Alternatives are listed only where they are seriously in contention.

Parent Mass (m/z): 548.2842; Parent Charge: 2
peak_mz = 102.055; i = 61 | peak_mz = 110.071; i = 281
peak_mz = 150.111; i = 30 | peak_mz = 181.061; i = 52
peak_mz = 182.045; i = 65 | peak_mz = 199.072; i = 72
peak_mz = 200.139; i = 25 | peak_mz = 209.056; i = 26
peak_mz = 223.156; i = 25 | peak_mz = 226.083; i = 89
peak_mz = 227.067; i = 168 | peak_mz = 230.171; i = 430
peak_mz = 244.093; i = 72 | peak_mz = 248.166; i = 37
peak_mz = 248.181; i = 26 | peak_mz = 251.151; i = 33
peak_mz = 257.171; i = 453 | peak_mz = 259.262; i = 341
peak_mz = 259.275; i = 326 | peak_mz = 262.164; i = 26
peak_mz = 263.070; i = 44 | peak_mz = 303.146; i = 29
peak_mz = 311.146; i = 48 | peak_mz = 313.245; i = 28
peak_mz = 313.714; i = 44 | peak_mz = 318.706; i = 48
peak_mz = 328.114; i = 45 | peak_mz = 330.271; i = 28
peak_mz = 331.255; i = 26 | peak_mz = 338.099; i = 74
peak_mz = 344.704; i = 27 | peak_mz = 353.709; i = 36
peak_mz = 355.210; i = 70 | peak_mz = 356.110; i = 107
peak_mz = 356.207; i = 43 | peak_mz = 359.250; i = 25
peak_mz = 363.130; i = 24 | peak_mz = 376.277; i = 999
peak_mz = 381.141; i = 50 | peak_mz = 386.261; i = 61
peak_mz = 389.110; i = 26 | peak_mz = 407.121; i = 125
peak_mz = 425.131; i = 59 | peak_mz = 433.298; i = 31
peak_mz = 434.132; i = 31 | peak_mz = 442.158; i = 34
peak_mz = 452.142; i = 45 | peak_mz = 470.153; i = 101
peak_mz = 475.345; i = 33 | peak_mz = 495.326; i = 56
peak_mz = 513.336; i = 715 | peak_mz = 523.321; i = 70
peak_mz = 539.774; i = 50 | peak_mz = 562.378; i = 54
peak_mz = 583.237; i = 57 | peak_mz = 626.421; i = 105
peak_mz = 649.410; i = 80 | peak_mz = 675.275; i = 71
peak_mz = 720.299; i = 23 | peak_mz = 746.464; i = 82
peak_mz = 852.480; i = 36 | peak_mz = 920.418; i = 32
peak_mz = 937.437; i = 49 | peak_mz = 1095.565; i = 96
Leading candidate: DM[+15.9949]SPSSVK[+229.1629]
Conf.: confident
Modifications: oxidation on M2 and a TMT 6/10/11-plex tag on K8
Elemental formula: C42[13C]4H79N10[15N]O17S
Precursor mass error: +5.3 ppm
Bonds covered: 6 of 7
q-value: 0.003
From protein: Sporulation protein YdcC (ydcC, P96619)
Residues: 171-178
Measured neutral mass: 1094.554 Da
Order not shown by the fragments: D1-M2
Peak identities:
m/z 376.277: y1
m/z 475.345: y2
m/z 562.378: y3
m/z 649.410: y4
m/z 746.464: y5
m/z 263.070: b2
m/z 359.250: y1-NH3
m/z 199.072: b2-CH4SO
m/z 539.774: prec-NH3++
m/z 1095.565: prec
m/z 230.171: whole tag

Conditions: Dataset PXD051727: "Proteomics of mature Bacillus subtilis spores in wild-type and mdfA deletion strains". The specimen is from Bacillus subtilis PY79. The sample: strain: PY79; material: mature spores; extract: high pH reversed-phase peptide fraction; fraction: 1. Digested with trypsin. MS/MS acquired on Orbitrap Fusion.